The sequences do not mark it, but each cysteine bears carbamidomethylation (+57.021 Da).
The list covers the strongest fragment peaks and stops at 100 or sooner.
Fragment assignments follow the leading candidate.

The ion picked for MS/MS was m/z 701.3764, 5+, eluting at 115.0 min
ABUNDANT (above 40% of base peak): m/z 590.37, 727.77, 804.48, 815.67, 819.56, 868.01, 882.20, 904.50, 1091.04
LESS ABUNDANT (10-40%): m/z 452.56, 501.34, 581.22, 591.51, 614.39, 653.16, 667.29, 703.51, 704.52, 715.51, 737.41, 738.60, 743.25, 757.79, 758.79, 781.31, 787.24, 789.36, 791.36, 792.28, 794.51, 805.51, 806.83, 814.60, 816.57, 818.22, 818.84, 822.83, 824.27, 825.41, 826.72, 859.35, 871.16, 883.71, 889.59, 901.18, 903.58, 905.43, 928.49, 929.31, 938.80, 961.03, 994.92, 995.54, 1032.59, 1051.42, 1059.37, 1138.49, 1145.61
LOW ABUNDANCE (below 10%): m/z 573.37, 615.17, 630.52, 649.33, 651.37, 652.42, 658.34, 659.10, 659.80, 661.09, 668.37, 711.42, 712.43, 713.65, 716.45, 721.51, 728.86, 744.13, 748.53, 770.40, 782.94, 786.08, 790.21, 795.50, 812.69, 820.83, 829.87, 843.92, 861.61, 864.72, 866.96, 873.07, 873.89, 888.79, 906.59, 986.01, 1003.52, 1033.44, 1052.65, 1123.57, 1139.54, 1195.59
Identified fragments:
mz,ion
590.37,y5
703.51,y6
804.48,y7
903.58,y8
1032.59,y9
1145.61,y10
871.16,y15(2+)
1091.04,y19(2+)
727.77,y19(3+)
770.40,y20(3+)
818.22,y22(3+)
791.36,b6
904.50,b7
1051.42,b8
1138.49,b9
1195.59,b10
882.20,b15(2+)
938.80,b16(2+)
1059.37,b18(2+)
573.37,y5-17 or y10(2+)
591.51,y5 iso1
704.52,y6 iso1
792.28,b6 iso1
805.51,y7 iso1
905.43,b7 iso1
1139.54,b9 iso1
Putative peptide: DEERTCIFSGKPNIDILKQIIEVTLSREKA (99%)
Molecular formula: C152H256N42O50S
Calculated monoisotopic mass: 3501.8501 Da
Explained intensity: 35%
Bonds covered: 15 of 29
Source protein: Threonine synthase (thrc, Q42598)
Protein positions: 485-514
Taxon: Schizosaccharomyces pombe

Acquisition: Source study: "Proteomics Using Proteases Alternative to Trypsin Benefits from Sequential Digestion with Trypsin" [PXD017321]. Sample source (organism): Schizosaccharomyces pombe OY26. Sample conditions: strain: oy26; material: whole cell lysate; extract: in-gel digest with AspN. The proteins had been digested by Asp-N. MS instrument: LTQ Orbitrap Elite | fragmentation: CID. Expect fragment mass errors of up to 0.5 m/z.